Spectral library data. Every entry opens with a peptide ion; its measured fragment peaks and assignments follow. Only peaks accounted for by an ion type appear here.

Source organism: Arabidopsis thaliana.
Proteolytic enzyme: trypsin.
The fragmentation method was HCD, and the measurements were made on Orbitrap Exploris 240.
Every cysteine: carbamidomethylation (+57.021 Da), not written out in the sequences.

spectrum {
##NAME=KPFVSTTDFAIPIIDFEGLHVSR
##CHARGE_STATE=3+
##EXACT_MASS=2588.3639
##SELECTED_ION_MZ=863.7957
M/Z	relative abundance %	assignment
110.07	17.5	Imm-H
120.08	88.9	Imm-F
175.12	18.3	y1
183.15	68.1	internal IP-CO
211.14	47.9	internal IP
227.18	10.2	internal II
324.23	10.0	internal IPI
439.26	21.0	internal PIID
498.27	20.9	y4
668.39	31.5	y6
691.87	51.5	y12^2
797.43	24.9	y7
876.44	25.5	b8
944.50	29.8	y8
1023.52	16.7	b9
1059.53	46.6	y9
1094.55	90.7	b10
1172.61	50.0	y10
1207.64	64.8	b11
1285.69	10.1	y11
1382.74	100.0	y12
}
Estimated probability: 0.99

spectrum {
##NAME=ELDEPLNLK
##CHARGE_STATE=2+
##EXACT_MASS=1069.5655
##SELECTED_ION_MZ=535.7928
M/Z	relative abundance %	assignment
129.10	38.0	y1-H2O
130.09	11.7	y1-NH3
147.11	29.9	y1
215.14	99.5	a2
225.12	25.6	b2-H2O
244.17	11.3	y4^2
260.20	10.4	y2
292.69	12.9	y5^2
325.19	24.2	internal PLN
340.15	23.6	b3-H2O
341.22	32.4	internal LNL
374.24	17.5	y3
438.27	26.3	internal PLNL
584.38	100.0	y5
695.41	14.4	y6-H2O
713.42	11.5	y6
828.45	43.0	y7
}
Estimated probability: 0.99

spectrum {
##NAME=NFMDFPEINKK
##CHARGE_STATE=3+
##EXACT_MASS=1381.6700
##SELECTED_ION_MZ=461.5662
M/Z	relative abundance %	assignment
120.08	100.0	Imm-F
129.10	30.6	y1-H2O
130.09	11.0	y1-NH3
147.11	17.0	y1
234.12	26.9	a2
364.72	25.4	y6^2
389.25	7.2	y3
502.34	7.2	y4
631.38	7.3	y5
728.43	21.7	y6
}
Estimated probability: 0.99